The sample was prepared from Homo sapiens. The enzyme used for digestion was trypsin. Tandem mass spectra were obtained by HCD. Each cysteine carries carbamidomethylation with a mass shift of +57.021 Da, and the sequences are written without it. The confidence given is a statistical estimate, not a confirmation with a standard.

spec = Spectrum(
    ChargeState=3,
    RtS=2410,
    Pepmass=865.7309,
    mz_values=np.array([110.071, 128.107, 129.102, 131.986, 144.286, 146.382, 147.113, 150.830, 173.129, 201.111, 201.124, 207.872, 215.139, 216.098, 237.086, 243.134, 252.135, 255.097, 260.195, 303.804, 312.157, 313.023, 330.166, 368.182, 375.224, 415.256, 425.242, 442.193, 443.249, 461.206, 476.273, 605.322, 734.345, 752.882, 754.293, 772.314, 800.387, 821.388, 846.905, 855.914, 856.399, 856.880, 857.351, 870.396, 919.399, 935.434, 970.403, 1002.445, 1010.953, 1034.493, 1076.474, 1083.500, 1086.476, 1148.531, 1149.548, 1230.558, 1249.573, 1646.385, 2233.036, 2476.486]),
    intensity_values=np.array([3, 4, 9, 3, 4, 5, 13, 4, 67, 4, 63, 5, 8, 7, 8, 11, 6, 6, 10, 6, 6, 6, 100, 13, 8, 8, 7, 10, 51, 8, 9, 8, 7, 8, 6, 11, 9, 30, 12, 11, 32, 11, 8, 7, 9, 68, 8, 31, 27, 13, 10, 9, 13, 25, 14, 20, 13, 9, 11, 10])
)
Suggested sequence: SIEIMPSQENSETNVNSEETDLK with an M+1 precursor (90%)
Cleavages seen: 15 of 22 | Protein: Protein PRR14L (PRR14L, Q5THK1) | Residues: 1237-1259 | Precursor neutral mass: 2594.171 Da (M+1 peak)
Assigned peaks:
330.166,b3+
935.434,y8+
173.129,a2+
201.124,b2+
443.249,b4+
1002.445,y18-NH3++
821.388,y7+
1010.953,y18++
1148.531,y10+
147.113,y1+
1034.493,y9+
1249.573,y11+
243.134,int. IE
1076.474,y19++
260.195,y2+
442.193,int. PSQE
129.102,y1-H2O+
476.273,y4+
605.322,y5+
215.139,int. IE-CO
415.256,a4+
375.224,y3+
734.345,y6+
425.242,b4-H2O+
216.098,int. SQ
312.157,b3-H2O+